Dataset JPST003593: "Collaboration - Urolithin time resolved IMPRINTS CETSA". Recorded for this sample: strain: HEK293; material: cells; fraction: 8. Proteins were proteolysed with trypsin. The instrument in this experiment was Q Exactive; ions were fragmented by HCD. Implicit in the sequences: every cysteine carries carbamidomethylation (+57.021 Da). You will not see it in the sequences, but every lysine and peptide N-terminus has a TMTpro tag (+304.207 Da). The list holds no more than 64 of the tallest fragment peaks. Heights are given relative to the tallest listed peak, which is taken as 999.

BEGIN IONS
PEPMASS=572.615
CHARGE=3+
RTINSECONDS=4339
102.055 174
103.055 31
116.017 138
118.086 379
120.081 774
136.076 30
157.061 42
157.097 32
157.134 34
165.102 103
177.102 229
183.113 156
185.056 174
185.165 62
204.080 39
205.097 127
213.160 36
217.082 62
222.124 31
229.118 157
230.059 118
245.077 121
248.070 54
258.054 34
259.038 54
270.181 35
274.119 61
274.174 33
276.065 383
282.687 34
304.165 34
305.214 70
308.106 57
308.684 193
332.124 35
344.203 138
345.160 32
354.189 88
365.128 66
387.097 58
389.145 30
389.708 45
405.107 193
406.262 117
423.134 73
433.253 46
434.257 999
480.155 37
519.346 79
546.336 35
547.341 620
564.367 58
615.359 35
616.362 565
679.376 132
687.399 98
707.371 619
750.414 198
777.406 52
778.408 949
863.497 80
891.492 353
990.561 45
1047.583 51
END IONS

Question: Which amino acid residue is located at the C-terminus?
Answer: Valine, i.e. V.

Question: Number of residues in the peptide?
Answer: Peptide length = 12 residues.

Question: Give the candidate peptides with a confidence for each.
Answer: EICALVGFCDEV
ID confidence: 99%

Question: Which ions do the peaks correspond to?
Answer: immonium E (102.055), y1 (118.086), immonium F (120.081), VG internal (157.097), GF-CO internal (177.102), LV-CO internal (185.165), GF internal (205.097), LV internal (213.160), DE-CO internal (217.082), y2-H2O (229.118), DE internal (245.077), CD-CO internal (248.070), LVG internal (270.181), CD internal (276.065), VGF internal (304.165), whole tag (305.214), FC internal (308.106), ICA internal (345.160), GFC internal (365.128), CDE-H2O internal (387.097), CDE internal (405.107), a1 (406.262), FCD internal (423.134), b1 (434.257), GFCD internal (480.155), a2 (519.346), b2 (547.341), a3 (679.376), b3 (707.371), a4 (750.414), b4 (778.408), a5 (863.497), b5 (891.492), b6 (990.561), b7 (1047.583)

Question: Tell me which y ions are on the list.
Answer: y1.

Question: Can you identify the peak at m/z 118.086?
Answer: You are looking at y1 at m/z 118.086, which corresponds to the last residue (V), charge 1+.

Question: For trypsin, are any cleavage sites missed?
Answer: No, none.